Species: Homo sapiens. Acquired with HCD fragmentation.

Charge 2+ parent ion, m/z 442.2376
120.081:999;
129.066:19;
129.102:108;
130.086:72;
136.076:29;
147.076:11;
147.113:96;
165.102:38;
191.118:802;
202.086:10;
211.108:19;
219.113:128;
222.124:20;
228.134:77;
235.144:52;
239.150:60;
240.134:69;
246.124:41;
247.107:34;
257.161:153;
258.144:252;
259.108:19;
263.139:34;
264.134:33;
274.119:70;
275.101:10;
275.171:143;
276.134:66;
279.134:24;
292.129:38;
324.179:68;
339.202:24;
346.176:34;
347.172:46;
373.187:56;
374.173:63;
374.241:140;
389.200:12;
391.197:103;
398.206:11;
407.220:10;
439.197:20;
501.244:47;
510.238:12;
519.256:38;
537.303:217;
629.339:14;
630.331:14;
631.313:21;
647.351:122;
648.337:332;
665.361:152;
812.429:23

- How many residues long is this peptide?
  Length: 7 residues.

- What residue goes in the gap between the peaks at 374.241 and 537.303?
  The match is tyrosine (Y): gap 163.062, residue mass 163.063.

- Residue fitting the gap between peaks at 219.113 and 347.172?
  The interval measures 128.059 and matches glutamine (Q), residue mass 128.059.

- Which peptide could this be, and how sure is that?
  AFQYVQK (99%)

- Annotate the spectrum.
  Imm-F at 120.081 | y1-H2O+ at 129.102 | y1-NH3+ at 130.086 | Imm-Y at 136.076 | y1+ at 147.113 | a2+ at 191.118 | b2+ at 219.113 | int. VQ at 228.134 | int. YV-CO at 235.144 | y2-H2O+ at 257.161 | y2-NH3+ at 258.144 | int. YV at 263.139 | int. QY-CO at 264.134 | y2+ at 275.171 | int. FQ at 276.134 | int. QY at 292.129 | b3+ at 347.172 | y3+ at 374.241 | int. QYV at 391.197 | y6-NH3++ at 398.206 | int. FQY at 439.197 | b4+ at 510.238 | int. QYVQ at 519.256 | y4+ at 537.303 | y5-NH3+ at 648.337 | y5+ at 665.361 | y6+ at 812.429